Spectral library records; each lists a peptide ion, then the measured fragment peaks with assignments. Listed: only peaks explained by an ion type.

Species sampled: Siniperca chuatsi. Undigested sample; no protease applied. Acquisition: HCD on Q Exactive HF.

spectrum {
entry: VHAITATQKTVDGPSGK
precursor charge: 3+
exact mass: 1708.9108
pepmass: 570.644
101.071(43) = immonium Q
110.072(101) = immonium H
129.102(1000) = y1-H2O
147.113(32) = y1
186.124(34) = y2-H2O
187.108(658) = y2-NH3
204.135(29) = y2
209.140(36) = a2
237.135(148) = b2
308.172(54) = b3
445.242(105) = y5
537.623(36) = y16^3
560.269(45) = y6
645.342(32) = y13^2
737.402(43) = y15^2
760.386(58) = y8
888.485(28) = y9
}
Conf.: 99%

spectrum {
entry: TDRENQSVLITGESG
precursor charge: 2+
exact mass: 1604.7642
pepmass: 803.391
101.071(119) = immonium Q
102.055(239) = immonium E
145.061(100) = y2-H2O
159.077(599) = int. TG
163.071(561) = y2
169.097(129) = int. SV-H2O
187.071(378) = int. GE
187.109(90) = int. SV
189.088(109) = a2
197.129(133) = int. IT-H2O
199.072(264) = b2-H2O
199.180(127) = int. LI-CO
215.139(300) = int. IT
217.082(272) = b2
227.175(113) = int. LI
270.109(88) = int. TGE-H2O
274.103(347) = y3-H2O
288.119(709) = int. TGE
292.115(122) = y3
328.225(85) = int. LIT
331.125(276) = y4-H2O
349.136(116) = y4
375.151(246) = int. TGES
401.203(232) = int. ITGE
432.171(233) = y5-H2O
450.183(381) = y5
456.713(179) = b8-H2O^2
465.717(136) = b8^2
513.253(97) = b9-H2O^2
513.749(110) = b9-NH3^2
522.263(260) = b9^2
563.269(101) = y6
629.325(112) = b11^2
744.327(160) = b6
831.361(110) = b7
902.434(234) = a8
930.426(699) = b8
1015.516(242) = a9
1043.511(1000) = b9
1128.599(373) = a10
1156.596(696) = b10
1257.648(169) = b11
1314.664(106) = b12
}
Conf.: 99%